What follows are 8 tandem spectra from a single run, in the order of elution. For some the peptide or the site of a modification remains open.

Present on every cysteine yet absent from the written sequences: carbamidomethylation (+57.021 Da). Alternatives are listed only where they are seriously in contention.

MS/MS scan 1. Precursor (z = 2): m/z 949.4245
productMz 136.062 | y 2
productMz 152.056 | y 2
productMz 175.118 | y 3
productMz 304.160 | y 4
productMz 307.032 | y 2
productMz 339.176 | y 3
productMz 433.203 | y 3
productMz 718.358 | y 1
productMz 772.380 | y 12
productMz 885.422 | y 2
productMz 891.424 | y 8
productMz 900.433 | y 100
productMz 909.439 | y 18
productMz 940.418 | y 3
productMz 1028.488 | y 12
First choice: [Gln->pyro-Glu]-QARPGPQSPGS[Phospho]PLEEER
Certainty: fair
Other contenders: [Gln->pyro-Glu]-QARPGPQS[Phospho]PGSPLEEER - speculative
Ion assignments (first sequence):
y1 175.118
y2 304.160
y3 433.203
y6 772.380
b3 339.176
b7 718.358
b9-NH3 885.422
b11-H3PO4 1028.488
p-H3PO4^2+ 900.433
p-H2O^2+ 940.418

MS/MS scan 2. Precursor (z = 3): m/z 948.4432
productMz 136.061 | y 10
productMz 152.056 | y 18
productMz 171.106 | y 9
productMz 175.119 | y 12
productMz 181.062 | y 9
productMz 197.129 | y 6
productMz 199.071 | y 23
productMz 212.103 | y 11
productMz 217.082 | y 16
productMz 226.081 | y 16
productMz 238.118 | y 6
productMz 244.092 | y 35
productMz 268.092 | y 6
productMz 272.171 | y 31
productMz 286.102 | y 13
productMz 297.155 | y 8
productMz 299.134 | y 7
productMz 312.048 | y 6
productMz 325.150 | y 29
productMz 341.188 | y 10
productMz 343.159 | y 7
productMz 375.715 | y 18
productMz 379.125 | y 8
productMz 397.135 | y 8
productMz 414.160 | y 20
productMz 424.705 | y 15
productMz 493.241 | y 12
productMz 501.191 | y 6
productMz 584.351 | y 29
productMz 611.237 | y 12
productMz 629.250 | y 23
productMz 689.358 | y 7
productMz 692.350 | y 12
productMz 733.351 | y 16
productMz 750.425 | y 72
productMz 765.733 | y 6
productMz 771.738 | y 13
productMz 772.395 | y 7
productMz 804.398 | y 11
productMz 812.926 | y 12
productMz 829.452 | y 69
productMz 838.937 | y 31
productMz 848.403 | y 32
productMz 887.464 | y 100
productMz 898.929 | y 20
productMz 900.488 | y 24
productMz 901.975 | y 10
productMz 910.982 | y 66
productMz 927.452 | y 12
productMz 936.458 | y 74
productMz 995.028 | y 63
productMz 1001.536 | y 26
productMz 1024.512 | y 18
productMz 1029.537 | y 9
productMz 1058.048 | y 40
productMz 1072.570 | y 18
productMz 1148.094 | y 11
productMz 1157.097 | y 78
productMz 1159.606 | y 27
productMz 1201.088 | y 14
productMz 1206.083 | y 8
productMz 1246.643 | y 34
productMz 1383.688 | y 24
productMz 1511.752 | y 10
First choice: ESSEPTGS[Phospho]PAPVIQHSSATAPSNGLSVR
Certainty: firm
PTMs: phosphorylation on S8
Elemental formula: C115H188N35O47P
Precursor error: -2.0 ppm
Bond coverage: 14 of 27
Taxon: Homo sapiens
Ion assignments:
y1 175.119
y8 829.452
y9 900.488
y10 1001.536
y11 1072.570
y12 1159.606
y13 1246.643
y14 1383.688
y14^2+ 692.350
y15 1511.752
y16^2+ 812.926
y18^2+ 910.982
y20^2+ 995.028
y24^2+ 1206.083
b2 217.082
y18-H2O^2+ 901.975
y21-H3PO4^2+ 1029.537
y22-H3PO4^2+ 1058.048
y24-H3PO4^2+ 1157.097
b2-H2O 199.071
b3-H2O 286.102
internal-PV 197.129
internal-PSN 299.134

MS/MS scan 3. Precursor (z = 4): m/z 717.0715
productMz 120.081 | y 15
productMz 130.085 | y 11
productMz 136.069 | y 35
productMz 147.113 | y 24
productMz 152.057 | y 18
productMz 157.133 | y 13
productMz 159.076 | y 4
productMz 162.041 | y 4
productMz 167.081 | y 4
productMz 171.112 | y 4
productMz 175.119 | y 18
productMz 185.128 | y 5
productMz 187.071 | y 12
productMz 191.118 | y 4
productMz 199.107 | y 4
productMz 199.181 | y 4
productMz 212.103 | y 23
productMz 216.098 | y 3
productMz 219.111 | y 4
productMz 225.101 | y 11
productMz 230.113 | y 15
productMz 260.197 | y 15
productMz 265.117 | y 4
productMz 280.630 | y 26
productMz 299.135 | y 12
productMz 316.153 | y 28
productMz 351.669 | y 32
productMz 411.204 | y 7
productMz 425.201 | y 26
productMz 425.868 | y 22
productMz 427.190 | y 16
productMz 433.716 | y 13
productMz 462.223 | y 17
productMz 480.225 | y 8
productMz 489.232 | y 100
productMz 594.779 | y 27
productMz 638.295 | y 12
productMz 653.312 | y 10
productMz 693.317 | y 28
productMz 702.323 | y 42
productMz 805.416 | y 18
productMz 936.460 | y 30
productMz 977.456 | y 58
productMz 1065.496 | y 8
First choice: HSTPHAAFQPNSQIGEEMS[Phospho]QNSFIK
Certainty: tentative
Other contenders: HSTPHAAFQPNSQIGEEMSQNS[Phospho]FIK - tentative
Taxon: Homo sapiens
Ion assignments (first sequence):
y1 147.113
y2 260.197
b2 225.101
b4^2+ 212.103
b5^2+ 280.630
b6^2+ 316.153
b7 702.323
b7^2+ 351.669
b8^2+ 425.201
b9 977.456
b9^2+ 489.232
b11^2+ 594.779
b12^2+ 638.295
b12^3+ 425.868
y1-NH3 130.085
y7-H3PO4 805.416
y8-H3PO4 936.460
y9-H3PO4 1065.496
b9-H2O^2+ 480.225
b13-H2O^2+ 693.317
internal-GE-CO 159.076
internal-IG 171.112
internal-GE 187.071
internal-AF-CO 191.118
internal-TP 199.107
internal-SQ 216.098
internal-AF 219.111
internal-PNS 299.135
internal-QPNS 427.190
immonium F 120.081

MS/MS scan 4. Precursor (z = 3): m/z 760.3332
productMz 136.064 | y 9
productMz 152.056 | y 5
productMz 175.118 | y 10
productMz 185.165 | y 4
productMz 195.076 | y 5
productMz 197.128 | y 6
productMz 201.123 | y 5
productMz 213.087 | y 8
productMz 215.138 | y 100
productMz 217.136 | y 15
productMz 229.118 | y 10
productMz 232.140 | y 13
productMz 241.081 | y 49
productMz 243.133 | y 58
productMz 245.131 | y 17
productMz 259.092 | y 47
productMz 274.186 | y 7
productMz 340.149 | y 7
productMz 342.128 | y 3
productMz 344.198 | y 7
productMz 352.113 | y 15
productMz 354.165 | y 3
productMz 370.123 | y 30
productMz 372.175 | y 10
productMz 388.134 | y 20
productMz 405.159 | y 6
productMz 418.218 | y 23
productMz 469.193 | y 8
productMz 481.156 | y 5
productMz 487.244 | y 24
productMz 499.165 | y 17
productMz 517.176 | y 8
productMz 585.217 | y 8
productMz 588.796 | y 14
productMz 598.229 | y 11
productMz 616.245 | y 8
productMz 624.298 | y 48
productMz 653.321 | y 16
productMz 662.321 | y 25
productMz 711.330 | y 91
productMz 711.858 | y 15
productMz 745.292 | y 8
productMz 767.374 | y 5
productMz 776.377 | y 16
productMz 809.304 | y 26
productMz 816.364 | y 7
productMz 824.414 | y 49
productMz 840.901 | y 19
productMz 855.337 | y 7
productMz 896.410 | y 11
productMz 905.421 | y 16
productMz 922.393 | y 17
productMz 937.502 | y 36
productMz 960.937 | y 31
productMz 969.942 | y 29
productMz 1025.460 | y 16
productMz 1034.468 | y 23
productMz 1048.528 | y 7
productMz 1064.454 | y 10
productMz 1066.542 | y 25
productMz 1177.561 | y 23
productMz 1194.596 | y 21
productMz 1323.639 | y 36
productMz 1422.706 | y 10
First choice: IEEEEEVEQELLSHS[Phospho]WGR
Certainty: firm
PTMs: phosphorylation on S15
Elemental formula: C94H144N25O39P
Precursor error: -0.6 ppm
Bond coverage: 8 of 17
Taxon: Homo sapiens
Ion assignments:
y1 175.118
y2 232.140
y3 418.218
y4 585.217
y6 809.304
y6^2+ 405.159
y7 922.393
b2 243.133
b3 372.175
y4-H3PO4 487.244
y5-H3PO4 624.298
y6-H3PO4 711.330
y7-H3PO4 824.414
y8-H3PO4 937.502
y9-H3PO4 1066.542
y10-H3PO4 1194.596
y11-H3PO4 1323.639
y11-H3PO4^2+ 662.321
y12-H3PO4 1422.706
y12-H3PO4^2+ 711.858
y13-H3PO4^2+ 776.377
y13-H2O^2+ 816.364
y14-H3PO4^2+ 840.901
y15-H3PO4^2+ 905.421
y16-H3PO4^2+ 969.942
y17-H3PO4^2+ 1034.468
b3-H2O 354.165
a2 215.138
internal-LS 201.123
internal-EV 229.118
internal-EE-H2O 241.081
internal-EE 259.092
internal-EEE-H2O 370.123
internal-EEE 388.134
internal-EEEE 517.176

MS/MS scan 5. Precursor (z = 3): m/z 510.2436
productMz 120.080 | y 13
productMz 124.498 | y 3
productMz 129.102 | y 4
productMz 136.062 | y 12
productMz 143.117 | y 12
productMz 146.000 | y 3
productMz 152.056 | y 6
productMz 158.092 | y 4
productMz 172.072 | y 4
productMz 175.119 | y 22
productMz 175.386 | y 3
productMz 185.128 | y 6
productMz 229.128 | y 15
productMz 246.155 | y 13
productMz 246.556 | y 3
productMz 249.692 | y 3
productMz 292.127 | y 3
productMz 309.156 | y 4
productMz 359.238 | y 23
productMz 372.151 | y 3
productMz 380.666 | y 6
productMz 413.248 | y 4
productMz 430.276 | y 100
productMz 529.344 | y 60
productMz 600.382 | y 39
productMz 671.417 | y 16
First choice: NGGSLS[Phospho]FDAAVALAR
Certainty: tentative
Other contenders: NGGS[Phospho]LSFDAAVALAR - tentative
Taxon: Homo sapiens
Ion assignments (first sequence):
y1 175.119
y2 246.155
y3 359.238
y4 430.276
y5 529.344
y6 600.382
y7 671.417
b2 172.072
y1-NH3 158.092
y2-NH3 229.128
y4-NH3 413.248
internal-AL 185.128
immonium F 120.080

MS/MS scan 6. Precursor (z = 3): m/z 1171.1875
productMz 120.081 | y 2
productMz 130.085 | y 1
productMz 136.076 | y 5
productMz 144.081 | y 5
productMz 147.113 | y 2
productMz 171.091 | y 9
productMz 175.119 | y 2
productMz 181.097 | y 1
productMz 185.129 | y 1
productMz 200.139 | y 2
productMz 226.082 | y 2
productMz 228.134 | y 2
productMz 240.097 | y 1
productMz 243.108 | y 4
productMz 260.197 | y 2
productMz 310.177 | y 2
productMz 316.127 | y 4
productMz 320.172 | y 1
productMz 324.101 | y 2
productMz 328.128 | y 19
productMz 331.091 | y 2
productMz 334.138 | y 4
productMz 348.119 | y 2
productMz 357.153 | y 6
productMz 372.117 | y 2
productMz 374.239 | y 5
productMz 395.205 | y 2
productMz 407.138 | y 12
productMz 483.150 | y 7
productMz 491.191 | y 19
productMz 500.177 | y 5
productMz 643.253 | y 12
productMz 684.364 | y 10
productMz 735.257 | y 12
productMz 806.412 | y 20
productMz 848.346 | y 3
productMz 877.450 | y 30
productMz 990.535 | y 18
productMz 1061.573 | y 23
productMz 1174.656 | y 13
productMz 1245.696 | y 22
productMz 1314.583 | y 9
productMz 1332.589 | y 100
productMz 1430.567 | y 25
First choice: YRTS[Phospho]GS[Phospho]DEEQEGAGAINQNVALAIAGNNFNLK
Certainty: tentative
Other contenders: YRT[Phospho]SGS[Phospho]DEEQEGAGAINQNVALAIAGNNFNLK - speculative; YRT[Phospho]S[Phospho]GSDEEQEGAGAINQNVALAIAGNNFNLK - speculative
Taxon: Homo sapiens
Ion assignments (first sequence):
y1 147.113
y2 260.197
y3 374.239
y7 806.412
y8 877.450
y9 990.535
y10 1061.573
y11 1174.656
y12 1245.696
b2 320.172
y1-NH3 130.085
internal-AGN 243.108
internal-NQN 357.153
immonium F 120.081
immonium Y 136.076

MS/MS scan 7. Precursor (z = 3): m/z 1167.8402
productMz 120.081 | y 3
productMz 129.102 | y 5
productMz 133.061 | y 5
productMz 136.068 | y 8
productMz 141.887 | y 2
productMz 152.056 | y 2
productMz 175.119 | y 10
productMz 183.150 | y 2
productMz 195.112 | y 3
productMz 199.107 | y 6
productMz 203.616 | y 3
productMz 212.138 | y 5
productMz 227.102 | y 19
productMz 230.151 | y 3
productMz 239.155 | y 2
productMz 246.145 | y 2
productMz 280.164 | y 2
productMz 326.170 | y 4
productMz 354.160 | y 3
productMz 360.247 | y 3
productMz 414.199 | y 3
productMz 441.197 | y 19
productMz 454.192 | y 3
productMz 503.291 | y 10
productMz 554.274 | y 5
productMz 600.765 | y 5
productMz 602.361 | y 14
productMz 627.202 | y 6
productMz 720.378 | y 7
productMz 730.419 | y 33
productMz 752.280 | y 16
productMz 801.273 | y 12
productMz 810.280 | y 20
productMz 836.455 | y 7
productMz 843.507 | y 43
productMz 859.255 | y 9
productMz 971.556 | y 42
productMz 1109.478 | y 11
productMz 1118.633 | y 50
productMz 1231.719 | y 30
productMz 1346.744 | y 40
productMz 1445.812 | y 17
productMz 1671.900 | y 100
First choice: KTS[Phospho]DDGGDS[Phospho]PEHDTDIPEVDLFQLQVNTLR
Certainty: fair
Other contenders: KTS[Phospho]DDGGDSPEHDT[Phospho]DIPEVDLFQLQVNTLR - speculative; KT[Phospho]SDDGGDS[Phospho]PEHDTDIPEVDLFQLQVNTLR - speculative
Taxon: Homo sapiens
Ion assignments (first sequence):
y1 175.119
y4 503.291
y5 602.361
y6 730.419
y7 843.507
y8 971.556
y9 1118.633
y10 1231.719
y11 1346.744
y12 1445.812
y14 1671.900
y14^2+ 836.455
b2 230.151
b5 627.202
b15^2+ 859.255
b2-H2O 212.138
b4-H3PO4 414.199
b15-H3PO4^2+ 810.280
internal-PE-CO 199.107
internal-PE 227.102
internal-DIP 326.170
internal-PEVD 441.197
immonium F 120.081

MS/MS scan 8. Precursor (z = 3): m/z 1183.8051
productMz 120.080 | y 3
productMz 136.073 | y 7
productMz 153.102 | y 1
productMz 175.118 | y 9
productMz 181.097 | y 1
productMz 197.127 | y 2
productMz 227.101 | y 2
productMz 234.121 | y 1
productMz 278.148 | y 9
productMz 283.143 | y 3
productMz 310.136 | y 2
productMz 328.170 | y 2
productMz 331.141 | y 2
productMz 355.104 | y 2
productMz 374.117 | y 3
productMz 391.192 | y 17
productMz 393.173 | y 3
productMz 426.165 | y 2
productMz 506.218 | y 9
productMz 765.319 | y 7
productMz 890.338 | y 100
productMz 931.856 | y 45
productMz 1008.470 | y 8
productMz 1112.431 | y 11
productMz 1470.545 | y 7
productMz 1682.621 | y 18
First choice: YFDEEFTAQMITIT[Phospho]PPDQDDSMECVDSER
Certainty: fair
Other contenders: YFDEEFT[Phospho]AQMITITPPDQDDSMECVDSER - speculative; YFDEEFTAQMIT[Phospho]ITPPDQDDSMECVDSER - speculative
Taxon: Homo sapiens
Ion assignments (first sequence):
y1 175.118
y3 391.192
y4 506.218
y6 765.319
y9 1112.431
y12 1470.545
y14 1682.621
y15^2+ 890.338
b3 426.165
y16-H3PO4^2+ 931.856
a2 283.143
internal-PPD 310.136
internal-AQM 331.141
internal-DEE 374.117
immonium F 120.080
immonium Y 136.073

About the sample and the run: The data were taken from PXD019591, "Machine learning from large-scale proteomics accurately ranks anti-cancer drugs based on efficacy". The analysed material came from Homo sapiens. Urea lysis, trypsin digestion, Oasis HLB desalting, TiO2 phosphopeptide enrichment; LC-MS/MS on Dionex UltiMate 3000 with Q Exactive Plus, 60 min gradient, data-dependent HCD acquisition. Sample details: material: cancer cell line. Digestion: trypsin. Instrument = Q Exactive Plus.